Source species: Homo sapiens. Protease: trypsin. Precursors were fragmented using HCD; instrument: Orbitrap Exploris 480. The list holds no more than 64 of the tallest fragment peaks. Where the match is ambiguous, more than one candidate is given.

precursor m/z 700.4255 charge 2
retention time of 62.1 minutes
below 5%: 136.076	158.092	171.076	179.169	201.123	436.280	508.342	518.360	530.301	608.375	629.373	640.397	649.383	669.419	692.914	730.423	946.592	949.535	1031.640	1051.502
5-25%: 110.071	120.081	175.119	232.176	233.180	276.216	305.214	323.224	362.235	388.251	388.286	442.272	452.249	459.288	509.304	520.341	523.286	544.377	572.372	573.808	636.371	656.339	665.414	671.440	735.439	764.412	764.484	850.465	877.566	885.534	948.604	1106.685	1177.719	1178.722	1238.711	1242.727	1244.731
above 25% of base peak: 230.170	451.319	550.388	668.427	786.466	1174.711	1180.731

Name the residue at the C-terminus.
Lysine (K)

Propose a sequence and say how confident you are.
(+304.21)-M(+15.99)AIVDVK(+304.21) (near certain)

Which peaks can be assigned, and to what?
305.21  cleaved tag
451.32  y1
452.25  b1
459.29  b2-CH4SO
523.29  b2
550.39  y2
572.37  b3-CH4SO
608.38  a3
636.37  b3
665.41  y3
668.43  prec-CH4SO++
671.44  b4-CH4SO
735.44  b4
764.48  y4
786.47  b5-CH4SO
850.47  b5
877.57  y5
885.53  b6-CH4SO
948.60  y6
949.54  b6

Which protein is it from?
Alpha-2-macroglobulin (A2M, P01023), residues 1378 to 1384 (not unique: other genes encoding it, 1).

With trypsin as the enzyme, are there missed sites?
No missed sites.

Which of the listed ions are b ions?
b1, b2, b3, b4, b5 and b6.

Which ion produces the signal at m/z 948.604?
At m/z 948.604 the ion is y6, which denotes the last 6 residues (AIVDVK), charge 1+.